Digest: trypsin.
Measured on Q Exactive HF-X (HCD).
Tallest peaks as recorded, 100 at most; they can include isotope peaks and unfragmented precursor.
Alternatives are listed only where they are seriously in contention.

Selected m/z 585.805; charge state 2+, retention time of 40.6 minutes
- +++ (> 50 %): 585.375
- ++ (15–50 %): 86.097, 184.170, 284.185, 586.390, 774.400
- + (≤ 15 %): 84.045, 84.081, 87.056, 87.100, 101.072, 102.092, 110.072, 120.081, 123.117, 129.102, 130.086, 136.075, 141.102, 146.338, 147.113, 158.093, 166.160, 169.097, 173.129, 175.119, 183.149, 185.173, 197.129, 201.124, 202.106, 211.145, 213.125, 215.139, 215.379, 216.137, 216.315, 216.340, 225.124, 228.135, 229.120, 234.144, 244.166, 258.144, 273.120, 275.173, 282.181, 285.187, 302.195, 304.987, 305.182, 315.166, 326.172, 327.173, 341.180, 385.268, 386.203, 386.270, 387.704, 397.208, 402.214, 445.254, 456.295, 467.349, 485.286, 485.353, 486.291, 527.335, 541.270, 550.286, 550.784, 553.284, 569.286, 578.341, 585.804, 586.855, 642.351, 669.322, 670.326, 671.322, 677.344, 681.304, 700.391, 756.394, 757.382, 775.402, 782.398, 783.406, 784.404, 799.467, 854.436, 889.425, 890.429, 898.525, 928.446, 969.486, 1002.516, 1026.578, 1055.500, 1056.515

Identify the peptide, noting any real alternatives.
APLDPGSVEASK
ID confidence: 0.99

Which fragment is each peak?
y1	147.113
y2	234.144
y3	305.182
y7	677.344
y8	774.400
y8^2	387.704
y9	889.425
y10	1002.516
y11^2	550.286
b2	169.097
b3	282.181
b4	397.208
y1-H2O	129.102
y1-NH3	130.086
y2-H2O	216.137
y8-H2O	756.394
a2	141.102
precursor^2	585.804
PLD internal	326.172
PGSV internal	341.180
imm. E-H2O	84.045
imm. K-NH3	84.081
imm. L/I	86.097
imm. L/I M+1	87.100
PLD internal M+1	327.173
y11^2 M+1	550.784
y8 M+1	775.402
y9 M+1	890.429